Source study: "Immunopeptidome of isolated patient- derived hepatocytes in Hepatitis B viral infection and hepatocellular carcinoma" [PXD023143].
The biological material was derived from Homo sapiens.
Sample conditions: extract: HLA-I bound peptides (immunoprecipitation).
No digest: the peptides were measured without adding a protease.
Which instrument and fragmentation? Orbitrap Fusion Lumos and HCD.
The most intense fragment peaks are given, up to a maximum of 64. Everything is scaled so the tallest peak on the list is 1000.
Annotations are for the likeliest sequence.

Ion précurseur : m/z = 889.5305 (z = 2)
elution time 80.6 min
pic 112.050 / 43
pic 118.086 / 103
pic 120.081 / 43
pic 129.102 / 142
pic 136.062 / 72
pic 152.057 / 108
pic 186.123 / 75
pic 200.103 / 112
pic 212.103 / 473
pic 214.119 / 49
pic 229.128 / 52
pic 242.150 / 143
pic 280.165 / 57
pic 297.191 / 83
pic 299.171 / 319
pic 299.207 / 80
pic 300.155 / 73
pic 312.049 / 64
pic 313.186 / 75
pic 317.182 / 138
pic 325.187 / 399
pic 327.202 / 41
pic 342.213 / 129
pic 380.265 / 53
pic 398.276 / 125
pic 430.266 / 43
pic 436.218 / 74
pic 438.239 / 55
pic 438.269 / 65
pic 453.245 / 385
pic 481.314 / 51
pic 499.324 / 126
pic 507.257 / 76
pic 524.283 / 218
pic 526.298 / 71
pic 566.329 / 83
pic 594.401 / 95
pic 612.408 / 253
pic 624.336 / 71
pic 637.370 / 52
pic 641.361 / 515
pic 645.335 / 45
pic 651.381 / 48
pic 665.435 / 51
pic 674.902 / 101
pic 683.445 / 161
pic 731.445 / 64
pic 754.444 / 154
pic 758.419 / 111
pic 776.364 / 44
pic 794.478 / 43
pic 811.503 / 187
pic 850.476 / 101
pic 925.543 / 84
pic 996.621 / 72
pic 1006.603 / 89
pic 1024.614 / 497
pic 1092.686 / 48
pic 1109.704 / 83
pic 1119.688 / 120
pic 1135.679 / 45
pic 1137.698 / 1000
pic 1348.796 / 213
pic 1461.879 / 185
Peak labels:
118.086	y1 +V
317.182	y3 +QA
430.266	y4 +I
641.361	y6 +PN
754.444	y7 +L
299.207	b3 +LGK
398.276	b4 +V
499.324	b5 +T
612.408	b6 +I
683.445	b7 +A
811.503	b8 +Q
925.543	b10 +GG
1024.614	b11 +V
1137.698	b12 +L
1348.796	b14 +PN
674.902	b14^2
1461.879	b15 +I
731.445	b15^2
299.171	y3-H2O
300.155	y3-NH3
624.336	y6-NH3
380.265	b4-H2O
481.314	b5-H2O
594.401	b6-H2O
665.435	b7-H2O
794.478	b8-NH3
1006.603	b11-H2O
1119.688	b12-H2O
996.621	a11
1109.704	a12
186.123	internal-GK
200.103	internal-AQ
212.103	internal-PN
214.119	internal-GGV
242.150	internal-IQ
313.186	internal-IAQ
325.187	internal-LPN
327.202	internal-GGVL
438.269	internal-LPNI
453.245	internal-PNIQ
524.283	internal-PNIQA
Likeliest peptide: LGKVTIAQGGVLPNIQAV - very strong
Mods: none; Molecular formula: C80H140N22O23; Calculated mass: 1777.0462 Da; Matched intensity: 81%; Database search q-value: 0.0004; Order not shown by the fragments: L1-K3, P13-N14, Q16-A17